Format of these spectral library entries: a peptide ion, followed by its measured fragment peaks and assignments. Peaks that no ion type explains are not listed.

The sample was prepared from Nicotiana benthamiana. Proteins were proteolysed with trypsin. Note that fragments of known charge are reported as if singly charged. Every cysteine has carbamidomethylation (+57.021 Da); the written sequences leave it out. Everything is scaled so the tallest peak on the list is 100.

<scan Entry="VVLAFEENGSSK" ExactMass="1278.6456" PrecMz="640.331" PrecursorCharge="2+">
<peaks>
<pt mz="102.055" intensity="6" annotation="E immonium"/>
<pt mz="120.081" intensity="20" annotation="F immonium"/>
<pt mz="129.102" intensity="26" annotation="y1-H2O"/>
<pt mz="130.086" intensity="7" annotation="y1-NH3"/>
<pt mz="147.113" intensity="28" annotation="y1"/>
<pt mz="157.133" intensity="19" annotation="internal-LA-CO"/>
<pt mz="171.149" intensity="83" annotation="a2"/>
<pt mz="185.128" intensity="29" annotation="internal-LA"/>
<pt mz="185.165" intensity="9" annotation="internal-VL-CO"/>
<pt mz="199.144" intensity="81" annotation="b2"/>
<pt mz="213.160" intensity="10" annotation="internal-VL"/>
<pt mz="234.145" intensity="5" annotation="y2"/>
<pt mz="284.197" intensity="9" annotation="internal-VLA"/>
<pt mz="312.228" intensity="28" annotation="b3"/>
<pt mz="383.265" intensity="7" annotation="b4"/>
<pt mz="449.200" intensity="7" annotation="y8++"/>
<pt mz="492.240" intensity="15" annotation="y5"/>
<pt mz="621.280" intensity="23" annotation="y6"/>
<pt mz="732.318" intensity="4" annotation="y7-H2O"/>
<pt mz="750.322" intensity="31" annotation="y7"/>
<pt mz="897.393" intensity="83" annotation="y8"/>
<pt mz="968.431" intensity="74" annotation="y9"/>
<pt mz="1081.517" intensity="100" annotation="y10"/>
</peaks>
</scan>
Conf.: 99%

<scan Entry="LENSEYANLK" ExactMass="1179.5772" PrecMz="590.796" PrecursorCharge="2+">
<peaks>
<pt mz="102.055" intensity="6" annotation="E immonium"/>
<pt mz="129.102" intensity="8" annotation="y1-H2O"/>
<pt mz="136.076" intensity="100" annotation="Y immonium"/>
<pt mz="147.113" intensity="13" annotation="y1"/>
<pt mz="215.139" intensity="29" annotation="a2"/>
<pt mz="243.134" intensity="23" annotation="b2"/>
<pt mz="339.165" intensity="32" annotation="b3-H2O"/>
<pt mz="357.177" intensity="5" annotation="b3"/>
<pt mz="445.277" intensity="6" annotation="y4"/>
<pt mz="608.339" intensity="5" annotation="y5"/>
<pt mz="824.415" intensity="5" annotation="y7"/>
<pt mz="938.458" intensity="9" annotation="y8"/>
<pt mz="1050.481" intensity="11" annotation="y9-NH3"/>
</peaks>
</scan>
Conf.: 99%

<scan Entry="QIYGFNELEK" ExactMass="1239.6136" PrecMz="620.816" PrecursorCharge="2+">
<peaks>
<pt mz="101.071" intensity="14" annotation="a1"/>
<pt mz="102.055" intensity="7" annotation="E immonium"/>
<pt mz="120.081" intensity="22" annotation="F immonium"/>
<pt mz="129.102" intensity="15" annotation="y1-H2O"/>
<pt mz="136.076" intensity="100" annotation="Y immonium"/>
<pt mz="147.113" intensity="18" annotation="y1"/>
<pt mz="214.155" intensity="30" annotation="a2"/>
<pt mz="224.140" intensity="9" annotation="b2-H2O"/>
<pt mz="242.150" intensity="55" annotation="b2"/>
<pt mz="377.218" intensity="8" annotation="a3"/>
<pt mz="389.240" intensity="6" annotation="y3"/>
<pt mz="632.326" intensity="10" annotation="y5"/>
<pt mz="779.390" intensity="12" annotation="y6"/>
<pt mz="834.379" intensity="5" annotation="b7-H2O"/>
<pt mz="836.416" intensity="48" annotation="y7"/>
<pt mz="999.478" intensity="58" annotation="y8"/>
</peaks>
</scan>
Conf.: 99%